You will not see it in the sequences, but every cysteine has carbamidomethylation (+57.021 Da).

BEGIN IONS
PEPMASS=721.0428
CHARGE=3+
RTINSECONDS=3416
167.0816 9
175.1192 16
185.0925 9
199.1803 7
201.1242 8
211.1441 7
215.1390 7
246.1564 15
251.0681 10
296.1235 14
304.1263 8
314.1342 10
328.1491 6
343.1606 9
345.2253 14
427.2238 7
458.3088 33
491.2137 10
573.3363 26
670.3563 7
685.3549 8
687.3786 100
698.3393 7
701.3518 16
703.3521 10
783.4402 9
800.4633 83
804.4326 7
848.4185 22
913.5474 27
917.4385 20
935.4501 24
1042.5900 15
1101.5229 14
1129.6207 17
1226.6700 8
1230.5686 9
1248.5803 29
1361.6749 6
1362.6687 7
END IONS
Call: YPTEPLFSPSEILNDLVAR (prob. 0.98)
Calculated monoisotopic mass: 2160.1103 Da
Mass error: -1.7 ppm
Intensity explained: 89%
Bonds covered: 14 of 18
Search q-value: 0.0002
From protein: Hydroxyacyl-coenzyme A dehydrogenase, mitochondrial (pdam_00009464, A0A3M6TGA8)
Matched peaks: internal SP-H2O 167.0816; y1 175.1192; internal SP 185.0925; internal PL 211.1441; y2 246.1564; internal PSE-H2O 296.1235; internal PSE 314.1342; internal PTE 328.1491; internal LND 343.1606; y3 345.2253; y4 458.3088; b4 491.2137; y5 573.3363; y6-NH3 670.3563; internal PTEPLF 685.3549; y6 687.3786; b6 701.3518; y7-NH3 783.4402; y7 800.4633; b7 848.4185; y8 913.5474; b8-H2O 917.4385; b8 935.4501; y9 1042.5900; b10-H2O 1101.5229; y10 1129.6207; y11 1226.6700; b11-H2O 1230.5686; b11 1248.5803; b12 1361.6749; b12 M+1 1362.6687

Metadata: Material from Pocillopora acuta was analysed. Conditions of this sample: material: whole larvae (pool of 10); time: stage 4 settler. Digestion protease: trypsin. Mass spectrometer Q Exactive HF, fragmentation HCD.